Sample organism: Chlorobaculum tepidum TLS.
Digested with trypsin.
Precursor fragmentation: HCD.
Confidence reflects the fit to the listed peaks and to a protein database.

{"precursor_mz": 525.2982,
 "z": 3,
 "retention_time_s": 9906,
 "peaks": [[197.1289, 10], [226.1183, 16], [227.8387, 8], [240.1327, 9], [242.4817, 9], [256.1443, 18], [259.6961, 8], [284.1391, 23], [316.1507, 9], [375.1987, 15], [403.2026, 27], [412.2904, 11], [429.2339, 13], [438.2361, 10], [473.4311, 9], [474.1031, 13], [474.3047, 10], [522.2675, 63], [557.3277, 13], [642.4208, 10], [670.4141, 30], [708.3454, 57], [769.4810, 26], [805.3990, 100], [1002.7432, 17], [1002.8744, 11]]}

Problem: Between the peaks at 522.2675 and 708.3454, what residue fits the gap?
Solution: Here the gap is 186.0779, a match for tryptophan (W) with its residue mass of 186.0793.

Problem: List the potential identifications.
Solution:
- KIN[Deamidated]SLLVPWFAER	90%

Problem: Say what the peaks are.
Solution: y3 375.1987, y4 522.2675, y5 708.3454, y6 805.3990, y6^2+ 403.2026, b5 557.3277, b6 670.4141, b7 769.4810, a6 642.4208, int(VP) 197.1289, int(PW-CO) 256.1443, int(PW) 284.1391, int(IN[Deamidated]S) 316.1507, int(IN[Deamidated]SL) 429.2339

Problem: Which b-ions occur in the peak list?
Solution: b5, b6 and b7.

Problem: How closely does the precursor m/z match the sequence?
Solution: Referenced to the computed m/z of 525.2961, the error is +4.0 ppm.